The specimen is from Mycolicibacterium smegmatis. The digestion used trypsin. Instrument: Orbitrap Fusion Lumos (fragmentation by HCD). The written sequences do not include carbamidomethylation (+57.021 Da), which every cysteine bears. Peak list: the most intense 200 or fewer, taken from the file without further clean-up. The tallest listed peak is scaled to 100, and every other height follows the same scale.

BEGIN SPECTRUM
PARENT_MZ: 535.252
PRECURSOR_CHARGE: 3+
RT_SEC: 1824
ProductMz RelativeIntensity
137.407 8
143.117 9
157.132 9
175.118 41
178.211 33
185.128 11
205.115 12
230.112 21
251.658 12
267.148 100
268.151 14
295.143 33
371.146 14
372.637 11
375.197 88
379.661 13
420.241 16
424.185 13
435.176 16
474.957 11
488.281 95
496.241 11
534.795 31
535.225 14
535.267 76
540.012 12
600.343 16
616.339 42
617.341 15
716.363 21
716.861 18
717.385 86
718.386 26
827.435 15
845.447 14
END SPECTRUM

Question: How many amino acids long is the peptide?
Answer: Residues: 13.

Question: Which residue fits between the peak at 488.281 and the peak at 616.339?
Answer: The distance between the peaks is 128.058, which fits the residue mass of glutamine (Q), 128.059.

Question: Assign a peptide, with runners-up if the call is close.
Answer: FFESM(+15.99)TQTQIAER (firm)

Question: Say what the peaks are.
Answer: y1 = 175.118, y3 = 375.197, y4 = 488.281, y5 = 616.339, y6 = 717.385, y7 = 845.447, b2 = 295.143, b3 = 424.185, y7-H2O = 827.435, a2 = 267.148, int(IA-CO) = 157.132, int(IA) = 185.128, int(TQ) = 230.112, a2 M+1 = 268.151, y5 M+1 = 617.341, y6 M+1 = 718.386

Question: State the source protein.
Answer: RNA polymerase sigma-F factor (MSMEG_1804, A0QTD8), residues 214 to 226.

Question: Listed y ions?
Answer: y1, y3, y4, y5, y6 and y7.

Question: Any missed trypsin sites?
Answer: None.

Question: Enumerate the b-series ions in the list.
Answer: b2 and b3.